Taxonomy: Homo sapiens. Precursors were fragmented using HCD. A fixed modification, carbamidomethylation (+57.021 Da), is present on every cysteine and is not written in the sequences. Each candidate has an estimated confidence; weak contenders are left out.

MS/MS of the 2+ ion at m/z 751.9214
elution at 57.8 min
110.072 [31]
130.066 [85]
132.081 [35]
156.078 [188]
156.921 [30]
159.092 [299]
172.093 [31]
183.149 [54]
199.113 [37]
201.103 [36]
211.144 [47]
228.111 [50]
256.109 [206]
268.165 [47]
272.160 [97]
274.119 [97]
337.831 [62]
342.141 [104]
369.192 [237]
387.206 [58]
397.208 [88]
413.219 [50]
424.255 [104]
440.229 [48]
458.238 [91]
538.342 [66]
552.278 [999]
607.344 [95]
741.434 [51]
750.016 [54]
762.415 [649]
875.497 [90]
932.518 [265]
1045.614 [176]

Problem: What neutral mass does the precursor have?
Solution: M = (m/z − 1.00728) × 2 = 1501.828 Da.

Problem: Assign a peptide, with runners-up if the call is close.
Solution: WSLALGLPLPLGEH
Probability: 99%
Other possibilities: n/a

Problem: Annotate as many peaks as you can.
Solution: imm(H) = 110.072; y1 = 156.078; imm(W) = 159.092; LP-CO internal = 183.149; LP internal = 211.144; b2-H2O = 256.109; GLP internal = 268.165; SLA internal = 272.160; b2 = 274.119; y3 = 342.141; b3-H2O = 369.192; b3 = 387.206; PLGE internal = 397.208; b4-H2O = 440.229; b4 = 458.238; y5 = 552.278; PLPLGE internal = 607.344; b7 = 741.434; y7 = 762.415; y8 = 875.497; y9 = 932.518; y10 = 1045.614